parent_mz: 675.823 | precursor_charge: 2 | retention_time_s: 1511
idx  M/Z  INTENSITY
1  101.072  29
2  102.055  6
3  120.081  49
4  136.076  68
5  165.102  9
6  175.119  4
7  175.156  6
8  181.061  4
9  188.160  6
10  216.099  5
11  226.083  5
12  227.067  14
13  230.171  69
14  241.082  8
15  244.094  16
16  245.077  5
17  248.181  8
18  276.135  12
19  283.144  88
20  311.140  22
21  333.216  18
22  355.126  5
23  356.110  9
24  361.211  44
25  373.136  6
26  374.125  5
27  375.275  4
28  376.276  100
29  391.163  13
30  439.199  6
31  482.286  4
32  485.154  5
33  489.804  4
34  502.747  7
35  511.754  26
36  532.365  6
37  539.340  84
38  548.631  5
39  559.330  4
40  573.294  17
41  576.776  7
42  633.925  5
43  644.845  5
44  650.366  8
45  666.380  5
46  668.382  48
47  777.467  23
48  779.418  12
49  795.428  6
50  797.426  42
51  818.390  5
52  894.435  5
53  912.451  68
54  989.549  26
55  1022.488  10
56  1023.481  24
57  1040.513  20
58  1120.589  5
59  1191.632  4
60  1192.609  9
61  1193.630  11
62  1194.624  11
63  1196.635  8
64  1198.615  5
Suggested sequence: YFQDEEYK(tmt)
Estimated probability: 99%
PTMs: a TMT 6/10/11-plex tag on K8
Source protein: Synaptic vesicle glycoprotein 2B (Sv2b, Q8BG39)
Position in protein: 417-424
Order not shown by the fragments: Y1-F2
Peak assignments: 376.276 [y1] | 283.144 [a2] | 539.340 [y2] | 230.171 [tag ion] | 136.076 [Imm-Y] | 912.451 [y5] | 120.081 [Imm-F] | 668.382 [y3] | 797.426 [y4] | 101.072 [Imm-Q] | 511.754 [y6-H2O++] | 1023.481 [y6-NH3] | 311.140 [b2] | 1040.513 [y6] | 244.094 [internal-QD] | 227.067 [internal-DE-H2O] | 391.163 [internal-FQD] | 276.135 [internal-FQ] | 779.418 [y4-H2O] | 102.055 [Imm-E] | 373.136 [internal-QDE] | 439.199 [b3] | 355.126 [internal-QDE-H2O] | 894.435 [y5-H2O] | 216.099 [internal-QD-CO] | 245.077 [internal-DE]

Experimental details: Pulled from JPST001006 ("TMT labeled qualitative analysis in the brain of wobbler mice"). Biological source: Mus musculus. Brain proteins digested, TMT-labelled, pooled, high-pH reversed-phase fractionated; LC-MS/MS on Q Exactive. Sample conditions: material: brain; tmt mix: wobbler and wild type; fraction: 12. The protease used was trypsin. Spectrometer: Q Exactive.